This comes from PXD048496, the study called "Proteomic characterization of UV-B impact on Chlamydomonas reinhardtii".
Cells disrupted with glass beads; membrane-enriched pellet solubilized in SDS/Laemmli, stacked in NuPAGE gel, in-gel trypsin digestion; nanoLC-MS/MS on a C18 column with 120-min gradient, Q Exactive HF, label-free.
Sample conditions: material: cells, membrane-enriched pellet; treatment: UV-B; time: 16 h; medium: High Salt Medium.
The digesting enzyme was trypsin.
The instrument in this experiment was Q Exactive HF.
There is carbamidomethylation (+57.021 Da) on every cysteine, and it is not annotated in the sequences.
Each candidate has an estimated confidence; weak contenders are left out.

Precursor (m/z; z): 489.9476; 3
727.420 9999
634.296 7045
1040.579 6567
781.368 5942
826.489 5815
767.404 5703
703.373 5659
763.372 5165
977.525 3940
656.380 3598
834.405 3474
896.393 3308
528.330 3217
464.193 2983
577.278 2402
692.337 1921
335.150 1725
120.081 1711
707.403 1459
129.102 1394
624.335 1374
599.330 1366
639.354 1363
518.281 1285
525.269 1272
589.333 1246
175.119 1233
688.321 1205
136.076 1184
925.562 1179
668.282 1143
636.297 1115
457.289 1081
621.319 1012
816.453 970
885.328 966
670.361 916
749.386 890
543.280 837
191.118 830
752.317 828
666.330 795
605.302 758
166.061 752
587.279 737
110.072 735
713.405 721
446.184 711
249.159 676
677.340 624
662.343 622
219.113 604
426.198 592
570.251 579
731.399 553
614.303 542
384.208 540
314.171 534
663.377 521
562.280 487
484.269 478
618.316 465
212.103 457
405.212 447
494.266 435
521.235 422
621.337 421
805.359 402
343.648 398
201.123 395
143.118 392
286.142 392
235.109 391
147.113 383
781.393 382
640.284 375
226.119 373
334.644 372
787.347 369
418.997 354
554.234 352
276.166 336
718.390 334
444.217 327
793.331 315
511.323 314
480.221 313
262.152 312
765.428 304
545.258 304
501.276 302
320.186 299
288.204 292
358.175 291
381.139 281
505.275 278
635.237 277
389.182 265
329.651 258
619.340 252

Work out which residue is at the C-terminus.
Lysine, written K.

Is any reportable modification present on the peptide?
No, none to report.

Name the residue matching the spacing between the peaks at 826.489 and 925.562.
With a residue mass of 99.068, valine (V) matches the gap of 99.073.

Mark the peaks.
727.420 = y7, 1040.579 = y10, 826.489 = y8, 656.380 = y6, 528.330 = y5, 129.102 = a2, 624.335 = b7-H2O, 639.354 = y6-NH3, 525.269 = b6-H2O, 925.562 = y9, 457.289 = y4, 543.280 = b6, 314.171 = int VDV, 484.269 = precursor-NH3+++, 286.142 = int AVD, 147.113 = y1, 320.186 = y6-NH3++

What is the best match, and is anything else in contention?
VGTAVDVVAQAGRPK
How sure: secure, 99%

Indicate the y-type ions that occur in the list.
y1, y4, y5, y6, y7, y8, y9 and y10.

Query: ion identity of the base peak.
For m/z 727.420, the assignment is y7: the last 7 residues (AQAGRPK), charge 1+.

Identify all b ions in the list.
b6.